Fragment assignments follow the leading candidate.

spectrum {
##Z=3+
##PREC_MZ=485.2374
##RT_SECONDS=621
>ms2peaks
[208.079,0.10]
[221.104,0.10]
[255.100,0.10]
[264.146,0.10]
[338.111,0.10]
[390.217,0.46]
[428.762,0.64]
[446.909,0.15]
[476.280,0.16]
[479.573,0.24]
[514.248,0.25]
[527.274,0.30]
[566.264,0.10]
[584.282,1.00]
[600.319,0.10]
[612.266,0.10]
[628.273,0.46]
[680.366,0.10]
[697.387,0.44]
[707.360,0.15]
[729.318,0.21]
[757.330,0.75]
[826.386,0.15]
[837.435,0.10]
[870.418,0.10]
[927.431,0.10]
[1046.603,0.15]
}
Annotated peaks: 390.217 = y(3) | 527.274 = y(4) | 584.282 = y(5) | 697.387 = y(6) | 514.248 = b(4) | 628.273 = b(5) | 757.330 = b(6) | 870.418 = b(7) | 927.431 = b(8) | 680.366 = y(6)-NH3 | 479.573 = precursor-NH3+++
Suggested sequence: DRNQNELGHSQR - fairly confident
Precursor error: +5.9 ppm | Share of listed intensity explained: 63% | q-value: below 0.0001 | Species: Mus musculus

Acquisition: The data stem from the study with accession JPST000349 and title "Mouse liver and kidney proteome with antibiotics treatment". This one is from Mus musculus. The proteins were cleaved with trypsin. The instrument in this experiment was TripleTOF 5600.